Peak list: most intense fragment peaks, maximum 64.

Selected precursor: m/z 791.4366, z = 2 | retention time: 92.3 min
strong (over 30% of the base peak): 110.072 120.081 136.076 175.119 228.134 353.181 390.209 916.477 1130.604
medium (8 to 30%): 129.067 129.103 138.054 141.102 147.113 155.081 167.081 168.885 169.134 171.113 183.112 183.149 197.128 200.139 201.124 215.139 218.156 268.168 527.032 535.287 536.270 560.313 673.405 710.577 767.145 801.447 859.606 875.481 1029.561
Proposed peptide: [Gln->pyro-Glu]-QLQVTLDQLGISQR
Probability correct: 99%
Modified residues: cyclisation to pyroglutamate on the N-terminus; Share of listed intensity explained: 61%; Cleavages seen: 9 of 13; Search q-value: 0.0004; Order not shown by the fragments: Q1-Q3, G10-I11, S12-Q13
What each peak is: 175.119 y1, 390.209 y3, 560.313 y5, 673.405 y6, 801.447 y7, 916.477 y8, 1029.561 y9, 1130.604 y10, 353.181 b3, 535.287 b5-H2O, 536.270 b5-NH3, 197.128 a2, 171.113 int LG, 183.112 int VT-H2O, 200.139 int QV-CO, 201.124 int VT, 215.139 int TL, 228.134 int QV

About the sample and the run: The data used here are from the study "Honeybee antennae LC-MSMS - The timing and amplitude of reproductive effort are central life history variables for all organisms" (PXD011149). Species sampled: Apis mellifera. Proteolytic enzyme: trypsin. Measured on Q Exactive.